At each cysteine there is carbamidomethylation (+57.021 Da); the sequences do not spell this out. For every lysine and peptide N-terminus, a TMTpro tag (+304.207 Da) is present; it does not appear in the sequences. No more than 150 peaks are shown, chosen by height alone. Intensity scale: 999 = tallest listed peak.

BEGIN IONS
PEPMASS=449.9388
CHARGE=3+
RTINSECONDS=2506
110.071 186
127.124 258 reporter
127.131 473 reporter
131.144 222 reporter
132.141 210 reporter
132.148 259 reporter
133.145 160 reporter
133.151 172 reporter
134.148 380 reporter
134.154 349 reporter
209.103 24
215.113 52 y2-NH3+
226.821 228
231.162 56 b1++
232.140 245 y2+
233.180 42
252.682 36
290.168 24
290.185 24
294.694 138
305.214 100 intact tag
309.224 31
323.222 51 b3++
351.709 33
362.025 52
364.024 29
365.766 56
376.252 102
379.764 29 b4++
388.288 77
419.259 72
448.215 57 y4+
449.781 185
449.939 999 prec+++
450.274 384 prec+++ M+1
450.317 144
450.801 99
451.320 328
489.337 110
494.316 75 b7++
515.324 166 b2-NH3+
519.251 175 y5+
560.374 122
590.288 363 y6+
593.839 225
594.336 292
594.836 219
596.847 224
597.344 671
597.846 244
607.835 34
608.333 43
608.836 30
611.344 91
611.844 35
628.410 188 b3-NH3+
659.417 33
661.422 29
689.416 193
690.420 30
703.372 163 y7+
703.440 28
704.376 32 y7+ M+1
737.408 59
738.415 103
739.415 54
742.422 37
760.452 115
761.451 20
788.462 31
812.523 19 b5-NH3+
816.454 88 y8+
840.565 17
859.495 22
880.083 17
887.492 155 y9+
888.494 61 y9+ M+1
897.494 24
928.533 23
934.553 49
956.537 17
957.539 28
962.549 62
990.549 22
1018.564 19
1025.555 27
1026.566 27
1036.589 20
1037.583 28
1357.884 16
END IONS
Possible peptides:
1) RALIAASEGR (0.99)
Modified residues: only the fixed ones | Formula: C51[13C]7H103N17[15N]2O17 | Share of listed intensity explained: 52% | Bond coverage: 8 of 9 | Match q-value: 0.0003 | Protein's organism: Bdellovibrio bacteriovorus | Order not fixed by the main ion series: G9-R10

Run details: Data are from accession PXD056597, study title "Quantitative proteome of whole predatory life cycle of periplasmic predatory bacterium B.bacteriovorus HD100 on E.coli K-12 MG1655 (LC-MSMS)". The sample under study is from Bdellovibrio bacteriovorus HD100. The digesting enzyme was trypsin. Which instrument? Orbitrap Fusion Lumos.